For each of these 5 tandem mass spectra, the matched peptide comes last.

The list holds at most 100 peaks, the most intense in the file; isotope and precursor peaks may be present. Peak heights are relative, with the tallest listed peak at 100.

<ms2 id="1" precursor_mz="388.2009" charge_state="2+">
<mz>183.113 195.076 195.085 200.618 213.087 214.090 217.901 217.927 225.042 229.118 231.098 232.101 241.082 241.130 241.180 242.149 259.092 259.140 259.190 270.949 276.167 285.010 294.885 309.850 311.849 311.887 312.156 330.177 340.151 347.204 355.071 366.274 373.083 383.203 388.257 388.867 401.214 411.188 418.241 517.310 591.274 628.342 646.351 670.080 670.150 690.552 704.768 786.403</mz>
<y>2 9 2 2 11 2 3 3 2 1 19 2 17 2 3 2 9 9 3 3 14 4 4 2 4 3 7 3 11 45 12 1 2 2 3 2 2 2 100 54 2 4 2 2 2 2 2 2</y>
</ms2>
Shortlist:
  EEVAATR (prob. 99%)
Elemental formula: C31H54N10O13
Error: +0.1 ppm
Bonds covered: 5 of 6
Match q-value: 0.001
Taxon: Saccharomyces cerevisiae
Fragment matches: 200.618 = y_4-H2O++ | 229.118 = int. EV | 231.098 = a_2+ | 232.101 = a_2+ isotope | 241.082 = b_2-H2O+ | 242.149 = int. VAA | 259.092 = b_2+ | 259.140 = y_2-NH3+ | 276.167 = y_2+ | 340.151 = b_3-H2O+ | 347.204 = y_3+ | 401.214 = y_4-NH3+ | 411.188 = b_4-H2O+ | 418.241 = y_4+ | 517.310 = y_5+ | 628.342 = y_6-H2O+ | 646.351 = y_6+

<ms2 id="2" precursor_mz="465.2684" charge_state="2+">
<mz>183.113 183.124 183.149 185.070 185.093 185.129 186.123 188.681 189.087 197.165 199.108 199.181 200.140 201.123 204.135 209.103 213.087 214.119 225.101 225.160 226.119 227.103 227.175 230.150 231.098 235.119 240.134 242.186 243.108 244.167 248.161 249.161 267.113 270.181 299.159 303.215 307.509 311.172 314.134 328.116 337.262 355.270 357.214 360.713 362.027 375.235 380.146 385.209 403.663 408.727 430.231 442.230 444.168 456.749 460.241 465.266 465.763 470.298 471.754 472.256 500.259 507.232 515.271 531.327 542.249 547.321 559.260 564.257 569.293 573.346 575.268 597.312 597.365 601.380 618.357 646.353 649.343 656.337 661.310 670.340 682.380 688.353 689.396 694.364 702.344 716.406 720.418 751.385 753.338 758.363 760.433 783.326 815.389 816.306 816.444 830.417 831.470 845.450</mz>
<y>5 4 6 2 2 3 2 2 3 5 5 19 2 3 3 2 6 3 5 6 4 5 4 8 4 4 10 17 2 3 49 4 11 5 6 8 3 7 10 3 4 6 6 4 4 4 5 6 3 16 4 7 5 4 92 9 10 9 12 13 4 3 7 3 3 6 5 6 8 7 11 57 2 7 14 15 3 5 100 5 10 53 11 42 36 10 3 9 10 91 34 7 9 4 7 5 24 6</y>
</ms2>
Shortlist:
  LKIDPDTK (prob. 99%)
Elemental formula: C41H72N10O14
Error: -0.8 ppm
Bonds covered: 5 of 7
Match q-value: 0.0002
Taxon: Saccharomyces cerevisiae
Fragment matches: 225.160 = b_2-NH3+ | 230.150 = y_2-H2O+ | 242.186 = b_2+ | 248.161 = y_2+ | 249.161 = y_2+ isotope | 314.134 = int. PDT | 328.116 = int. DPD | 337.262 = b_3-H2O+ | 355.270 = b_3+ | 357.214 = int. KID | 408.727 = y_7++ | 442.230 = y_4-H2O+ | 460.241 = y_4+ | 465.266 = precursor++ | 465.763 = precursor++ isotope | 470.298 = b_4+ | 575.268 = y_5+ | 670.340 = y_6-H2O+ | 682.380 = b_6+ | 688.353 = y_6+ | 816.444 = y_7+

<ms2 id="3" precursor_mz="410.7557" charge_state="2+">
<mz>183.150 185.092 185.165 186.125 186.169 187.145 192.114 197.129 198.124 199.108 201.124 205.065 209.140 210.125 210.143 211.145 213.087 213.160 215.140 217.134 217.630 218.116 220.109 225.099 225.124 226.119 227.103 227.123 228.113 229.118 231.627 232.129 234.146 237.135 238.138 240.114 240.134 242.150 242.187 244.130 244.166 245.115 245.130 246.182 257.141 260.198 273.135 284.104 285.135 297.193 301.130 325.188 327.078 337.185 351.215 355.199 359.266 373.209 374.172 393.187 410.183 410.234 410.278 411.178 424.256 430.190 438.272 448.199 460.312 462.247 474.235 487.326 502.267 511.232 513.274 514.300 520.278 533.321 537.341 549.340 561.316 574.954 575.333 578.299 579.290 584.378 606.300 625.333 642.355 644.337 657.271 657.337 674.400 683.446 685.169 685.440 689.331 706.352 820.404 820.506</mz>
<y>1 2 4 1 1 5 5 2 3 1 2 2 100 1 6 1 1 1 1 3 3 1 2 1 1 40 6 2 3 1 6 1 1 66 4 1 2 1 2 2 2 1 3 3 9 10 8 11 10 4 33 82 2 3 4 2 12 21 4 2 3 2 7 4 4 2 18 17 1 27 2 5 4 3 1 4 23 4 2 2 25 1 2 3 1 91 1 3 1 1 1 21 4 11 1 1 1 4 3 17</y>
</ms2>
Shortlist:
  HVPQVIK (prob. 99%)
Elemental formula: C38H65N11O9
Error: +0.2 ppm
Bonds covered: 6 of 6
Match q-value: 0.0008
Taxon: Saccharomyces cerevisiae
Fragment matches: 185.165 = int. VI-CO | 186.169 = int. VI-CO isotope | 197.129 = int. VP | 198.124 = int. PQ-CO | 209.140 = a_2+ | 210.143 = a_2+ isotope | 211.145 = a_2+ 2nd isotope | 213.160 = int. VI | 226.119 = int. PQ | 227.123 = int. PQ isotope | 231.627 = b_4++ | 232.129 = b_4++ isotope | 237.135 = b_2+ | 238.138 = b_2+ isotope | 242.187 = y_2-H2O+ | 244.166 = y_4++ | 260.198 = y_2+ | 325.188 = int. VPQ | 359.266 = y_3+ | 424.256 = int. VPQV | 438.272 = int. PQVI | 462.247 = b_4+ | 487.326 = y_4+ | 533.321 = a_5+ | 561.316 = b_5+ | 584.378 = y_5+ | 674.400 = b_6+ | 683.446 = y_6+ | 820.506 = precursor+

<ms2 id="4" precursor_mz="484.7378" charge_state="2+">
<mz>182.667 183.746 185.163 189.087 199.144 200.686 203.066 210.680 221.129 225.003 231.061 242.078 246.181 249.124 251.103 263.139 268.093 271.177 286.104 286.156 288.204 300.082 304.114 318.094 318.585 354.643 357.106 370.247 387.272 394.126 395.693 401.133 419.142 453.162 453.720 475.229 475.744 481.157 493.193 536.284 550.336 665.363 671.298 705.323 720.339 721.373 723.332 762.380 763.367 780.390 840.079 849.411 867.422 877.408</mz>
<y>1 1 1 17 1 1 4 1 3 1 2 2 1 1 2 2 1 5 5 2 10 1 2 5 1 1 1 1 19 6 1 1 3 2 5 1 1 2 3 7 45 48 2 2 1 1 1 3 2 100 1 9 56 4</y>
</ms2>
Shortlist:
  TSDDYVLR (prob. 99%)
Elemental formula: C41H65N11O16
Error: -0.0 ppm
Bonds covered: 6 of 7
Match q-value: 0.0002
Fragment matches: 189.087 = b_2+ | 203.066 = int. SD | 231.061 = int. DD | 263.139 = int. YV | 271.177 = y_2-NH3+ | 286.104 = b_3-H2O+ | 288.204 = y_2+ | 300.082 = int. SDD-H2O | 304.114 = b_3+ | 318.094 = int. SDD | 370.247 = y_3-NH3+ | 387.272 = y_3+ | 394.126 = int. DDY | 401.133 = b_4-H2O+ | 419.142 = b_4+ | 481.157 = int. SDDY | 493.193 = int. DDYV | 550.336 = y_4+ | 665.363 = y_5+ | 762.380 = y_6-H2O+ | 763.367 = y_6-NH3+ | 780.390 = y_6+ | 849.411 = y_7-H2O+ | 867.422 = y_7+

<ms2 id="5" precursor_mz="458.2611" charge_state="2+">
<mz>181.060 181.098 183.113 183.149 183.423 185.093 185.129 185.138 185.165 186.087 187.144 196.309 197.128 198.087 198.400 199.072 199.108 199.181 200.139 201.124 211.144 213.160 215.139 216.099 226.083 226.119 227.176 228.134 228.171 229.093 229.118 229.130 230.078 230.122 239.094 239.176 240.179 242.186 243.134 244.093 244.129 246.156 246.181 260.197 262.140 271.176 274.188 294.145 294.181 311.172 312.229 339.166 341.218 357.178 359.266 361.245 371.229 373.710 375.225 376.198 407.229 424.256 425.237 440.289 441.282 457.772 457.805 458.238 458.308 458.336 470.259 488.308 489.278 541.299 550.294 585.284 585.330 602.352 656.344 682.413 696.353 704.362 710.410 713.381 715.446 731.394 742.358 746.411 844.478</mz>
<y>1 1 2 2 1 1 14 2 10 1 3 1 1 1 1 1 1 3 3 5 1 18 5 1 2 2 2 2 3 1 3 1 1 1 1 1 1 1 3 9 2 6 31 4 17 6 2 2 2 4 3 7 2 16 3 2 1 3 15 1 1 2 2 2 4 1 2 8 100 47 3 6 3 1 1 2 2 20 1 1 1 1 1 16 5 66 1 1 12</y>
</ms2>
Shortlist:
  ALENLLDK (prob. 99%)
Elemental formula: C40H70N10O14
Error: +0.4 ppm
Bonds covered: 6 of 7
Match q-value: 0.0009
Taxon: Saccharomyces cerevisiae
Fragment matches: 185.129 = b_2+ | 199.181 = int. LL-CO | 200.139 = int. NL-CO | 201.124 = int. LD-CO | 215.139 = int. LE-CO | 216.099 = int. EN-CO | 226.083 = int. EN-H2O | 227.176 = int. LL | 228.134 = int. NL | 229.118 = int. LD | 230.122 = int. LD isotope | 243.134 = int. LE | 244.093 = int. EN | 244.129 = y_2-H2O+ | 262.140 = y_2+ | 339.166 = int. LEN-H2O | 341.218 = int. NLL | 357.178 = int. LEN | 375.225 = y_3+ | 470.259 = int. LENL | 488.308 = y_4+ | 541.299 = b_5+ | 585.330 = y_5-NH3+ | 602.352 = y_5+ | 713.381 = y_6-H2O+ | 731.394 = y_6+ | 844.478 = y_7+

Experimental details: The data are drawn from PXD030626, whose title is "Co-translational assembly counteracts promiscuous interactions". Species: Saccharomyces cerevisiae. Proteins were cut into peptides with trypsin. What were the spectra measured on? Orbitrap Fusion Lumos. Fragments with a clear isotope pattern were recalculated as singly charged ions.